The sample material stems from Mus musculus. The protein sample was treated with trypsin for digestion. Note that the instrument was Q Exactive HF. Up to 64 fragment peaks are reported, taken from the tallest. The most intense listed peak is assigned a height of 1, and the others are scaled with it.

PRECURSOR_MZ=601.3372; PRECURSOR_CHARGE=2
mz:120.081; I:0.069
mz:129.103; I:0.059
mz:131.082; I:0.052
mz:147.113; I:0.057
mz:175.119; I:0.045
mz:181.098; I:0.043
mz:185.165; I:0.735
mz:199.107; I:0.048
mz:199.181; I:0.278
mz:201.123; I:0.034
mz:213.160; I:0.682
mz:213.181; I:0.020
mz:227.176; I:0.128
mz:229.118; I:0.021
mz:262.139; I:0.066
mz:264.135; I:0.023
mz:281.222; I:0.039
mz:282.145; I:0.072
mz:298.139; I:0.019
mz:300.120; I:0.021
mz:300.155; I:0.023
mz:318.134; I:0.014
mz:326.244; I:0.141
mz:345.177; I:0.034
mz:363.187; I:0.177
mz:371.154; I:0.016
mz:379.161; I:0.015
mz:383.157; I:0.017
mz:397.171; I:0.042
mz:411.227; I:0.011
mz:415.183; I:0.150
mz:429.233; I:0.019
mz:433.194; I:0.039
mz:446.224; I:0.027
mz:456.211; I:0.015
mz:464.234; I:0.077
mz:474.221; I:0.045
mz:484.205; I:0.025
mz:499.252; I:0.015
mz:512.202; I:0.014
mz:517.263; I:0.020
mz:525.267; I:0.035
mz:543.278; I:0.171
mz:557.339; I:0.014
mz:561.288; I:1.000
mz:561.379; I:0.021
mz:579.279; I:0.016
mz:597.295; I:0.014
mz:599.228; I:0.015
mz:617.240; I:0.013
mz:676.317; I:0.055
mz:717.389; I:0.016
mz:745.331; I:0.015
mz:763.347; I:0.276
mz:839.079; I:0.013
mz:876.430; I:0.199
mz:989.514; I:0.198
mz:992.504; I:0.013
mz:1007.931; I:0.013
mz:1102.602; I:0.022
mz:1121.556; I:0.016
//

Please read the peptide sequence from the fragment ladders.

Converting the precursor at m/z 601.3372 (2+) to neutral mass gives 1200.660 Da.

The y series goes from the C-terminus, and its starting value is water plus a proton (19.018):
y1 147.113: +128.095 = K
y2 262.139: +115.026 = D
y3 363.187: +101.048 = T
y4 464.234: +101.047 = T
y5 561.288: +97.054 = P
y6 676.317: +115.029 = D
y7 763.347: +87.030 = S
y8 876.430: +113.083 = L/I
y9 989.514: +113.084 = L/I
y10 1102.602: +113.088 = L/I
From: last y ion; to: whole peptide (MH+); difference: 99.07 = V

b series, reading in from the N-terminus, initial value a proton (1.007):
b2 213.160: +212.153 = a gap that could be L/I + V
b3 326.244: +113.084 = L/I

VLLISDPTTDK is the matched peptide, and its calculated mass is 1200.660 Da. The mass differences alone cannot distinguish L from I.

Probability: 0.99
Peaks accounted for: 129.103 is y1-18 | 147.113 is y1 | 181.098 is int(PT-18) | 185.165 is a2 | 199.107 is int(PT) | 199.181 is int(LL-28) | 201.123 is int(IS) | 213.160 is b2 | 227.176 is int(LL) | 262.139 is y2 | 282.145 is int(PTT-18) | 300.120 is int(SDP) | 300.155 is int(PTT) | 326.244 is b3 | 345.177 is y3-18 | 363.187 is y3 | 415.183 is int(DPTT) | 429.233 is int(LISD) | 446.224 is y4-18 | 464.234 is y4 | 543.278 is y5-18 | 561.288 is y5 | 676.317 is y6 | 745.331 is y7-18 | 763.347 is y7 | 876.430 is y8 | 989.514 is y9 | 1102.602 is y10